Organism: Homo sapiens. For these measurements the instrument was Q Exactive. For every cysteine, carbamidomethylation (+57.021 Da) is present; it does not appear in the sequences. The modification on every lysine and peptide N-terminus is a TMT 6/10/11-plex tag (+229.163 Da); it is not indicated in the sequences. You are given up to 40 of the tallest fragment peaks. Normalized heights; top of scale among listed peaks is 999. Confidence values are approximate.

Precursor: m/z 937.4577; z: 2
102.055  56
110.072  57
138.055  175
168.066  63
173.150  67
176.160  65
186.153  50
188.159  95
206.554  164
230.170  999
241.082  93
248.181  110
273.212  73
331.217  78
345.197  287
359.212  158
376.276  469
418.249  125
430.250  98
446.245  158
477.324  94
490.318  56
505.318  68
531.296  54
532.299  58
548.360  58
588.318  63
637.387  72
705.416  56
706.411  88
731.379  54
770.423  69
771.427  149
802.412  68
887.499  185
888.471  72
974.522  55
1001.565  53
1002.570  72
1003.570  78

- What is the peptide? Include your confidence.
  DTPTSAGPNS[Phospho]FNK
Estimated confidence: secure, 99%
Lower-ranked matches: -

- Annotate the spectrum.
  376.276,y1+
490.318,y2+
637.387,y3+
345.197,b1+
446.245,b2+
731.379,b5+
802.412,b6+
706.411,y4-H3PO4+
974.522,y7-H3PO4+
418.249,a2+
888.471,precursor-H3PO4++
230.170,intact tag

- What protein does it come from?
  PEST proteolytic signal-containing nuclear protein (PCNP, Q8WW12), residues 138 to 150.

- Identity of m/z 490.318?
  At m/z 490.318: y2+, corresponding to the last 2 residues (NK), charge 1+.